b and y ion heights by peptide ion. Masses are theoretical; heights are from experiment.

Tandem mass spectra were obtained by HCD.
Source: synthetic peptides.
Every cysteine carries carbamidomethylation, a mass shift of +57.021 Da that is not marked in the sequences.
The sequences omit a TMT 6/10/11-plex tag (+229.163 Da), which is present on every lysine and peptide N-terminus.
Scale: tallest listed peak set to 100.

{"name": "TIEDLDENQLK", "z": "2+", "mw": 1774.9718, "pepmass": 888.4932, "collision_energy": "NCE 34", "mass": [331.218,376.276,444.302,489.360,573.345,617.418,688.371,731.461,801.456,860.504,916.482,975.531,1045.525,1088.615,1159.568,1203.642,1287.627,1332.684,1400.711,1445.769], "rel": [52,83,32,31,34,18,100,26,17,48,60,20,21,42,14,17,17,13,10,7], "assignment": ["b1+","y1+","b2+","y2+","b3+","y3+","b4+","y4+","b5+","y5+","b6+","y6+","b7+","y7+","b8+","y8+","b9+","y9+","b10+","y10+"]}

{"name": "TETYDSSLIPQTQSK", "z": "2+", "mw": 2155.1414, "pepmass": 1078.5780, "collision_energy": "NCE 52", "mass": [331.218,376.276,460.260,463.308,561.308,591.366,692.414,724.371,839.398,926.430,1013.462], "rel": [85,26,100,19,55,5,8,13,80,20,5], "assignment": ["b1+","y1+","b2+","y2+","b3+","y3+","y4+","b4+","b5+","b6+","b7+"]}

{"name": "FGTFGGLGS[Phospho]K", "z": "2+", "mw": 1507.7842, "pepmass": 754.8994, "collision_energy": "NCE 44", "mass": [376.276,377.239,434.260,535.308,682.376,739.398,796.419,909.503,966.525], "rel": [100,83,74,72,25,37,49,18,9], "assignment": ["y1+","b1+","b2+","b3+","b4+","b5+","b6+","b7+","b8+"]}

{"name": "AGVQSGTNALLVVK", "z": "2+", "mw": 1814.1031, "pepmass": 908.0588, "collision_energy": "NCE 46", "mass": [301.207,358.229,376.276,457.297,475.344,574.413,585.356,672.388,687.497,729.409,800.581,830.457,871.618,944.500,1015.537,1128.621,1241.705], "rel": [50,100,62,76,37,19,62,23,11,19,4,17,1,51,35,14,4], "assignment": ["b1+","b2+","y1+","b3+","y2+","y3+","b4+","b5+","y4+","b6+","y5+","b7+","y6+","b8+","b9+","b10+","b11+"]}

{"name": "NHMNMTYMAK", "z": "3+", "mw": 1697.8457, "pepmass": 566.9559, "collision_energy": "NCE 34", "mass": [241.140,306.660,344.213,363.681,376.276,429.202,447.313,479.725,481.272,578.353,612.313,726.355,741.417,842.464,857.396,958.444,973.505,1087.548], "rel": [8,10,6,100,30,25,71,17,33,63,15,10,42,20,2,5,5,3], "assignment": ["b2++","b3++","b1+","b4++","y1+","b5++","y2+","b6++","b2+","y3+","b3+","b4+","y4+","y5+","b5+","b6+","y6+","y7+"]}

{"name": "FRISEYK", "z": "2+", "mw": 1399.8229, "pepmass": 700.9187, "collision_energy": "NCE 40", "mass": [376.276,377.239,431.753,512.803,533.340,539.339,646.424,668.382,733.456,755.414,862.498,868.498,1025.562], "rel": [93,50,7,21,79,100,14,29,7,64,57,50,21], "assignment": ["y1+","b1+","b5++","y6++","b2+","y2+","b3+","y3+","b4+","y4+","b5+","y5+","b6+"]}